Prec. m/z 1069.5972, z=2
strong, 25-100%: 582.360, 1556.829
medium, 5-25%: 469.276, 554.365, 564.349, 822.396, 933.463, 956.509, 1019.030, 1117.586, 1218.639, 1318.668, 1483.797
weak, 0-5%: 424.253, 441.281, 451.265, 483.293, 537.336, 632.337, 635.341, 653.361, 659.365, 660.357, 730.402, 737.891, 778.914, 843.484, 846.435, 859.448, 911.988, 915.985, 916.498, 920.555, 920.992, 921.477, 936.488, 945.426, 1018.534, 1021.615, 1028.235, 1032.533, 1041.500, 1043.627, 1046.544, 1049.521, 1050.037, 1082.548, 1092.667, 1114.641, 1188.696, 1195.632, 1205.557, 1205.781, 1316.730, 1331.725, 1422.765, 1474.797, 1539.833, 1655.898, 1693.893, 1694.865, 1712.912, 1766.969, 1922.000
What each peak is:
m/z 632.34: y5
m/z 846.44: y7 +DV
m/z 933.46: y8 +S
m/z 1046.54: y9 +I
m/z 1117.59: y10 +A
m/z 1218.64: y11 +T
m/z 1331.73: y12 +L
m/z 730.40: y13^2+ +Q
m/z 1556.83: y14 +P
m/z 778.91: y14^2+
m/z 1655.90: y15 +V
m/z 1712.91: y16 +G
m/z 920.99: y18^2+ +GA
m/z 956.51: y19^2+ +A
m/z 483.29: b6
m/z 582.36: b7 +V
m/z 920.56: b10 +PQL
m/z 1021.62: b11 +T
m/z 911.99: y18-H2O^2+
m/z 564.35: b7-H2O
m/z 1188.70: b13-NH3
m/z 554.37: a7
Possible peptides:
1) IIAGAGVPQLTAISDVWQ[+0.9840]VAK (strong)
Mods: deamidation on Q18
Calculated monoisotopic mass: 2137.1783 Da
Mass error: +0.7 ppm
Share of listed intensity explained: 62%
Cleavages seen: 13 of 20
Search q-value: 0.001
Stretches of unproven order: G4-A5, D15-V16, W17-K21

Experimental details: Protein digestion was performed with trypsin. The mass spectrometer used was LTQ Orbitrap Velos, with CID as the fragmentation method.